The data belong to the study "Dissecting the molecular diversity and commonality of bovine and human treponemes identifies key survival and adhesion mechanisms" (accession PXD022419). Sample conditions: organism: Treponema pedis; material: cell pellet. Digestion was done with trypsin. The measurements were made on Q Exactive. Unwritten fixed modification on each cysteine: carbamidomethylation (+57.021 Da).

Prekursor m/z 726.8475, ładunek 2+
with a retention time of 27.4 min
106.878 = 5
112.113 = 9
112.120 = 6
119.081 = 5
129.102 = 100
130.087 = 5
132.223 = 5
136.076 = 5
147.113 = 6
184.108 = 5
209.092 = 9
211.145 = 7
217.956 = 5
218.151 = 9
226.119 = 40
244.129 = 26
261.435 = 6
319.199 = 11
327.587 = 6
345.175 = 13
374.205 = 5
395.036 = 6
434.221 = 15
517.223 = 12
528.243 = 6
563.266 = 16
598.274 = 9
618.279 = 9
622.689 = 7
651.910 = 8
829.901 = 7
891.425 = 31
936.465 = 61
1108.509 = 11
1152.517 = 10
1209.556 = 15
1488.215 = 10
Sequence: DKTGDPLYEDTAK
How sure: 0.99
Explained intensity: 70%
Order not shown by the fragments: D1-K2, G4-D5, P6-Y8
Ions assigned:
mz,ion
129.102,y1-H2O+
130.087,y1-NH3+
136.076,imm Y
147.113,y1+
211.145,PL internal
218.151,y2+
226.119,b2-H2O+
244.129,b2+
319.199,y3+
345.175,b3+
374.205,PLY internal
434.221,y4+
517.223,b5+
563.266,y5+
618.279,b11++
936.465,y8+
1108.509,y10+
1209.556,y11+